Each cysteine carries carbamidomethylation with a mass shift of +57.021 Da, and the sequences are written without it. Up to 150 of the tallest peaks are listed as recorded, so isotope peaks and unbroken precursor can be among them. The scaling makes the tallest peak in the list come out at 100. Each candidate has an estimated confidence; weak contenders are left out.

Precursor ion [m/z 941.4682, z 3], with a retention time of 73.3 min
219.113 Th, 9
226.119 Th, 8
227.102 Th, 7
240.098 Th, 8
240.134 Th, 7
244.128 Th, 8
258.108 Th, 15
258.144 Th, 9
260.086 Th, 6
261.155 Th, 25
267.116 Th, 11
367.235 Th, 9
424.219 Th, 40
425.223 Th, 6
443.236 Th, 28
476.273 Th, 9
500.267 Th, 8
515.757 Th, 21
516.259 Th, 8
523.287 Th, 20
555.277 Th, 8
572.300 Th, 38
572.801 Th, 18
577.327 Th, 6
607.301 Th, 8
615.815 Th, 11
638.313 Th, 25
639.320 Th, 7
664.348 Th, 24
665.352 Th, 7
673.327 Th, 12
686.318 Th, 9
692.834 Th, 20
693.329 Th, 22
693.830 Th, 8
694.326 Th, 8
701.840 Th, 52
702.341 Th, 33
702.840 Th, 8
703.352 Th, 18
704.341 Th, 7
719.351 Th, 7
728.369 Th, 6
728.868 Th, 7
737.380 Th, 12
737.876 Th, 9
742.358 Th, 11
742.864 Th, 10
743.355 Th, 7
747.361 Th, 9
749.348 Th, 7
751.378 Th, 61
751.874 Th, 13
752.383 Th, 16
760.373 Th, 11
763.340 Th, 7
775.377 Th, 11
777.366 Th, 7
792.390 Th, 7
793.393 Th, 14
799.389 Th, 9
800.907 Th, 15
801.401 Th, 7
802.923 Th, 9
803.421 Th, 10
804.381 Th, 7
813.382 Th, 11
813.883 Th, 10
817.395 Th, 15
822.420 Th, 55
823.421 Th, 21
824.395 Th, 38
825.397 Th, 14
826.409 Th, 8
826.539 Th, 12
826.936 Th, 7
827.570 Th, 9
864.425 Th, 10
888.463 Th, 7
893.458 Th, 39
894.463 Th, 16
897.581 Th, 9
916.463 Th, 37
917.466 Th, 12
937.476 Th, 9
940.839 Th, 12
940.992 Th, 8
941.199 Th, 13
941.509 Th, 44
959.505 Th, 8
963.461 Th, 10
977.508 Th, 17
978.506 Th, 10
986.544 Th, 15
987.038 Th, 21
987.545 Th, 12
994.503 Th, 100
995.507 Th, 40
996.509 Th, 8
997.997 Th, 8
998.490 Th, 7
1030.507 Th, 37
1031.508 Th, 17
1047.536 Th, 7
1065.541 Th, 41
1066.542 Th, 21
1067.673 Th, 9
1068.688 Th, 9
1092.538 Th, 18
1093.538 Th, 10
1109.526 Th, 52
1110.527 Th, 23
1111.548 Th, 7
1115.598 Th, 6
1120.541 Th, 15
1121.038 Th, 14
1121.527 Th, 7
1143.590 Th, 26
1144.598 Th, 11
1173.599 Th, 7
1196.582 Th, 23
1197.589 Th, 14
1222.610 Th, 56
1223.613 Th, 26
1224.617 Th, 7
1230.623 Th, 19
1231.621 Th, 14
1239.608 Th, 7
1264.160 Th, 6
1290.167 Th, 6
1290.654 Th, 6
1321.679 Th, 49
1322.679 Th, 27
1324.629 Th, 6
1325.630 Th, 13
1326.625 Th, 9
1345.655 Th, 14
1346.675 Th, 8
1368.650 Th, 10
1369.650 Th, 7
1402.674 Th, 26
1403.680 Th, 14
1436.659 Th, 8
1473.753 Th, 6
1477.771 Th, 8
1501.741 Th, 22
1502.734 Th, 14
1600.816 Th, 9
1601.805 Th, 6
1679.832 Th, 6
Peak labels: 261.16 y2 +NK, 424.22 y3 +Y, 523.29 y4 +V, 638.31 y5 +D, 824.40 y6 +W, 937.48 y7 +L, 994.50 y8 +G, 1109.53 y9 +D, 1222.61 y10 +L, 1321.68 y11 +V, 1477.77 y13 +GV, 1679.83 y15 +SD, 443.24 b4, 760.37 b7 +PYG, 817.40 b8 +G, 916.46 b9 +V, 1030.51 b10 +N, 515.76 b10^2, 1143.59 b11 +L, 572.30 b11^2, 1230.62 b12 +S, 615.82 b12^2, 1345.66 b13 +D, 673.33 b13^2, 1402.67 b14 +G, 701.84 b14^2, 1501.74 b15 +V, 751.38 b15^2, 1600.82 b16 +V, 800.91 b16^2, 244.13 y2-NH3, 742.36 b7-H2O, 799.39 b8-H2O, 607.30 b12-NH3^2, 692.83 b14-H2O^2, 693.33 b14-NH3^2, 792.39 b16-NH3^2, 888.46 a9, 1115.60 a11, 1473.75 a15, 260.09 int(SDG), 425.22 y3 iso1, 516.26 b10^2 iso1, 572.80 b11^2 iso1, 639.32 y5 iso1, 693.83 b14-NH3^2 iso1, 694.33 b14-NH3^2 iso2, 702.34 b14^2 iso1, 702.84 b14^2 iso2, 743.36 b7-H2O iso1, 751.87 b15^2 iso1, 825.40 y6 iso1, 917.47 b9 iso1, 995.51 y8 iso1, 996.51 y8 iso2, 1031.51 b10 iso1, 1110.53 y9 iso1, 1144.60 b11 iso1, 1223.61 y10 iso1, 1224.62 y10 iso2, 1231.62 b12 iso1, 1322.68 y11 iso1, 1403.68 b14 iso1, 1502.73 b15 iso1
Call: RGQTPYGGVNLSDGVVLDGLWDVYNK
Confidence in the match: probable, 90%
Theoretical neutral mass: 2821.4035 Da; Share of listed intensity explained: 57%; From protein: acetyl-CoA C-acetyltransferase (PSYICH_LOCUS9328, A0A9P0CYT3); Location: 147-172; Neutral mass: 2821.383 Da; Stretches of unproven order: R1-T4, P5-G7, N25-K26

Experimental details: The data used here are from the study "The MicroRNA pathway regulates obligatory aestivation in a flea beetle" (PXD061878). The biological material was derived from Psylliodes chrysocephalus. Recorded for this sample: material: whole body, adult females (pool of 4). Cleavage enzyme: trypsin. Instrument = Q Exactive; fragmentation = HCD.